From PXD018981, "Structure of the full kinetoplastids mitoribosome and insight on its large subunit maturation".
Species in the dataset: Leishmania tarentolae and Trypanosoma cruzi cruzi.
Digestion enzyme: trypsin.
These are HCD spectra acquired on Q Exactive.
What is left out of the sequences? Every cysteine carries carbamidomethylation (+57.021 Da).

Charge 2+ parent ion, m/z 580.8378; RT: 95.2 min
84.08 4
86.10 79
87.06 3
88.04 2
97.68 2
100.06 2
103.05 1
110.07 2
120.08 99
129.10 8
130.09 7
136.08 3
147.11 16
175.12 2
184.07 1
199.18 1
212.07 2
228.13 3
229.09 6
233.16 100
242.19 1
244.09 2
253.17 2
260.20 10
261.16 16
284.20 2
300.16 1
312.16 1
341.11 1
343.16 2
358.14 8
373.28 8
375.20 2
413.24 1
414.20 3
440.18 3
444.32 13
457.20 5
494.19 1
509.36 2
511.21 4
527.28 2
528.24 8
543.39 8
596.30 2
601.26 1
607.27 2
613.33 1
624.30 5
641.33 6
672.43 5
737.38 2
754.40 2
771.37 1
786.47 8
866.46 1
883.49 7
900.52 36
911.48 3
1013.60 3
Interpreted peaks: y1 +K (147.11); y2 +I (260.20); y3 +L (373.28); y4 +A (444.32); y5 +V (543.39); y6 +E (672.43); y7 +N (786.47); y8 +N (900.52); y9 +I (1013.60); b2 +FI (261.16); b3 +N (375.20); y1-H2O (129.10); y1-NH3 (130.09); y2-H2O (242.19); y8-NH3 (883.49); b5-NH3 (601.26); b7-NH3 (771.37); a2 (233.16); int. IN (228.13); int. NN (229.09); int. NE (244.09); int. VAL (284.20); int. EVA (300.16); int. NEV (343.16); int. NNE (358.14); int. EVAL (413.24); int. NEVA (414.20); int. NNEV (457.20); Imm-K-NH3 (84.08); Imm-L/I (86.10); Imm-N (87.06); Imm-F (120.08)
Sequence: FINNEVALIK
Estimated confidence: 0.99
PTMs: none
Molecular formula: C54H89N13O15
Error: +0.8 ppm
Share of listed intensity explained: 87%
Observed mass: 1159.661 Da
Order not fixed by the main ion series: none